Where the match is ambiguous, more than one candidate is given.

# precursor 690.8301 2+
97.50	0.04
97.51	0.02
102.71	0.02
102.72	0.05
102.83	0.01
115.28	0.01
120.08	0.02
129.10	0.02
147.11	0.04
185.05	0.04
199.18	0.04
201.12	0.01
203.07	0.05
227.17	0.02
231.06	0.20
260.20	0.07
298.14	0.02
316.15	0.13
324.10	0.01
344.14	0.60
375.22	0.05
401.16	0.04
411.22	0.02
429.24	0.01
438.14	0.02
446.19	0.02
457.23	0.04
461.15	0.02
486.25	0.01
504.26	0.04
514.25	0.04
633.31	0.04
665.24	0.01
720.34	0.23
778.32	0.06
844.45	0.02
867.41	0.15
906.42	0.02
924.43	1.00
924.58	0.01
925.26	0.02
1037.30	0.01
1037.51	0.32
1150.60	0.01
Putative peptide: DDLLGFSEEDLK
Confidence: confident
Chemical formula: C60H93N13O24
Explained peaks: y1 (147.11); y2 (260.20); y3 (375.22); y4 (504.26); y5 (633.31); y6 (720.34); y7 (867.41); y8 (924.43); y9 (1037.51); y10 (1150.60); b2 (231.06); b3 (344.14); b4 (457.23); b5 (514.25); y1-H2O (129.10); y4-H2O (486.25); y8-H2O (906.42); a2 (203.07); a3 (316.15); a4 (429.24); internal-LL-CO (199.18); internal-LL (227.17); internal-SEED (461.15); F immonium (120.08)

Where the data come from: Experimental condition: organism: Tityus metuendus; material: crude soluble venom; extract: multi-enzymatic limited digestion (trypsin, Glu-C, chymotrypsin); method: nanoLC-MS/MS, Q Exactive Plus, positive mode, DDA Top12. The experiment used HCD for fragmentation.